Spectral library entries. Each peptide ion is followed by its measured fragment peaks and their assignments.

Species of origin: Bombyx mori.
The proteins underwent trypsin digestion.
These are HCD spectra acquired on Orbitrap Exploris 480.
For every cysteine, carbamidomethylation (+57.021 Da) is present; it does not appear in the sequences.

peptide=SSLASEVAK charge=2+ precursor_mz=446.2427
  pk 101.071 99
  pk 102.055 263 [E immonium]
  pk 110.071 212
  pk 119.050 34
  pk 120.081 162
  pk 129.066 187
  pk 129.102 210 [y1-H2O]
  pk 130.086 193 [y1-NH3]
  pk 136.076 864
  pk 147.045 49
  pk 147.077 586 [a2]
  pk 147.113 205 [y1]
  pk 149.045 42
  pk 157.061 74 [b2-H2O]
  pk 157.134 162 [internal LA-CO]
  pk 159.077 41 [internal AS]
  pk 173.129 290
  pk 175.071 357 [b2]
  pk 175.119 57
  pk 183.113 41
  pk 185.129 99 [internal LA]
  pk 200.140 53 [y2-H2O]
  pk 201.124 134 [y2-NH3]
  pk 210.124 48
  pk 217.082 101 [internal SE]
  pk 218.150 268 [y2]
  pk 229.118 31 [internal EV]
  pk 231.113 77
  pk 233.092 112
  pk 237.135 36
  pk 242.151 39
  pk 243.110 46
  pk 243.170 34
  pk 249.161 44
  pk 261.088 54
  pk 270.109 93 [internal ASE-H2O]
  pk 270.146 265 [b3-H2O]
  pk 278.114 61
  pk 288.120 135 [internal ASE]
  pk 288.156 72 [b3]
  pk 316.152 115 [internal SEV]
  pk 317.218 164 [y3]
  pk 323.210 108
  pk 342.020 59
  pk 343.014 38
  pk 359.029 53
  pk 359.196 46 [b4]
  pk 360.029 132
  pk 361.025 59
  pk 383.193 35
  pk 387.188 139 [internal ASEV]
  pk 401.203 58 [internal LASE]
  pk 428.239 47
  pk 458.225 69
  pk 486.273 132
  pk 533.294 449 [y5]
  pk 586.321 46 [y6-H2O]
  pk 604.331 999 [y6]
  pk 614.330 196
  pk 694.323 48
  pk 711.348 75
  pk 717.416 342 [y7]
  pk 728.373 155
  pk 804.449 57 [y8]
How sure: confident, 99%

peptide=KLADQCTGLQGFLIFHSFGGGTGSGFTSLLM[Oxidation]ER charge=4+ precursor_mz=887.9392
  pk 249.124 106 [internal FT]
  pk 270.146 94 [b5-NH3(2+)]
  pk 304.163 153 [y2]
  pk 305.161 79
  pk 322.188 450
  pk 340.129 253
  pk 387.201 130 [y3-CH4SO]
  pk 416.192 92
  pk 428.254 178 [b4]
  pk 434.199 80
  pk 439.198 269
  pk 451.198 344 [y3]
  pk 500.286 354 [y4-CH4SO]
  pk 564.283 841 [y4]
  pk 568.237 175
  pk 586.790 194 [b11(2+)]
  pk 613.370 182 [y5-CH4SO]
  pk 677.369 486 [y5]
  pk 679.347 73
  pk 700.402 449 [y6-CH4SO]
  pk 716.349 96 [b6]
  pk 716.867 79 [b13(2+)]
  pk 764.399 999 [y6]
  pk 801.447 506 [y7-CH4SO]
  pk 817.389 113 [b7]
  pk 847.416 122
  pk 865.448 955 [y7]
  pk 874.409 249 [b8]
  pk 876.432 95
  pk 948.515 111 [y8-CH4SO]
  pk 958.990 74 [b17(2+)]
  pk 959.510 155
  pk 987.504 296 [b9]
  pk 999.508 75
  pk 1005.541 162 [y9-CH4SO]
  pk 1006.525 102
  pk 1012.512 142 [y8]
  pk 1014.508 83
  pk 1033.526 109 [b30(3+)]
  pk 1061.531 92
  pk 1069.537 198 [y9]
  pk 1090.036 107
  pk 1115.565 119 [b10]
  pk 1116.557 133
  pk 1118.051 85 [b21(2+)]
  pk 1118.556 210 [b21(2+) iso1]
  pk 1156.574 85 [y10]
  pk 1169.086 124
  pk 1172.568 130 [b11]
  pk 1197.590 132
  pk 1221.638 76
  pk 1232.104 77 [b24-NH3(2+)]
  pk 1241.108 92
  pk 1260.625 150 [b25-NH3(2+)]
  pk 1261.100 174
  pk 1267.604 77
  pk 1269.127 132 [b25(2+)]
  pk 1269.619 344 [b25(2+) iso1]
  pk 1319.644 162 [b12]
  pk 1320.694 180
  pk 1321.677 100
  pk 1343.152 86
  pk 1433.732 86
  pk 1545.812 93 [b14]
How sure: confident, 99%

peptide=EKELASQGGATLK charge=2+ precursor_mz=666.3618
  pk 147.113 583 [y1]
  pk 175.120 85
  pk 186.126 123
  pk 187.110 147
  pk 193.097 380
  pk 195.113 87
  pk 204.134 813
  pk 215.140 137 [internal TL]
  pk 221.092 247
  pk 222.125 151
  pk 226.084 142
  pk 240.134 921 [b2-H2O]
  pk 240.163 81
  pk 243.135 349 [internal EL]
  pk 244.093 515
  pk 258.144 266 [b2]
  pk 260.197 147 [y2]
  pk 293.115 199
  pk 294.183 130
  pk 301.115 84
  pk 301.153 91
  pk 311.173 112
  pk 319.162 912
  pk 322.190 93
  pk 349.154 146
  pk 351.160 87
  pk 351.210 264
  pk 359.033 151
  pk 361.247 130 [y3]
  pk 369.177 342 [b3-H2O]
  pk 373.177 113
  pk 387.188 468 [b3]
  pk 399.224 85
  pk 406.201 105
  pk 407.161 155
  pk 411.198 89
  pk 412.185 82
  pk 429.211 371
  pk 430.193 631
  pk 440.216 87
  pk 447.219 451
  pk 462.238 122
  pk 464.176 275
  pk 480.248 252
  pk 482.262 117 [b4-H2O]
  pk 489.308 85 [y5]
  pk 492.248 106
  pk 546.326 372 [y6]
  pk 601.843 123 [y12(2+)]
  pk 610.292 97
  pk 632.273 107
  pk 648.352 115
  pk 649.300 214
  pk 650.286 182
  pk 657.362 282 [precursor-H2O(2+)]
  pk 674.398 139
  pk 750.358 163
  pk 761.414 690 [y8]
  pk 832.452 999 [y9]
  pk 913.402 90
  pk 945.537 585 [y10]
  pk 1027.467 86
  pk 1056.575 130 [y11-H2O]
  pk 1074.583 665 [y11]
How sure: confident, 99%

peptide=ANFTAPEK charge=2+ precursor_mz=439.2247
  pk 101.071 90
  pk 101.108 48 [K immonium]
  pk 102.055 116 [E immonium]
  pk 104.053 59
  pk 110.071 233
  pk 112.087 51
  pk 115.087 46
  pk 120.081 488 [F immonium]
  pk 128.107 81
  pk 129.066 52
  pk 129.102 470 [y1-H2O]
  pk 130.086 213 [y1-NH3]
  pk 136.076 366
  pk 141.066 270
  pk 141.102 82 [internal AP-CO]
  pk 147.113 410 [y1]
  pk 158.092 143 [a2]
  pk 168.077 92 [b2-H2O]
  pk 169.061 334 [b2-NH3]
  pk 169.097 89 [internal AP]
  pk 173.093 63 [internal TA]
  pk 173.129 60
  pk 175.119 250
  pk 185.165 121
  pk 186.088 498 [b2]
  pk 187.144 189
  pk 195.113 56
  pk 199.107 90 [internal PE-CO]
  pk 201.123 80
  pk 215.140 47
  pk 216.099 47
  pk 221.129 82
  pk 227.103 196 [internal PE]
  pk 234.124 82
  pk 240.135 52
  pk 258.145 189 [y2-H2O]
  pk 276.156 166 [y2]
  pk 281.161 224
  pk 288.134 100
  pk 298.141 58 [internal APE]
  pk 318.147 105
  pk 338.183 45
  pk 355.199 67 [y3-H2O]
  pk 373.209 999 [y3]
  pk 387.188 47
  pk 389.178 83
  pk 399.166 110
  pk 426.235 49 [y4-H2O]
  pk 444.246 439 [y4]
  pk 448.215 51
  pk 450.234 46
  pk 534.265 61
  pk 545.294 288 [y5]
  pk 568.264 106
  pk 619.300 51
  pk 650.349 89
  pk 663.309 126
  pk 675.323 181
  pk 692.362 252 [y6]
  pk 763.361 55
  pk 765.375 54
  pk 779.348 67
  pk 789.382 79 [y7-NH3]
  pk 890.446 47
How sure: confident, 99%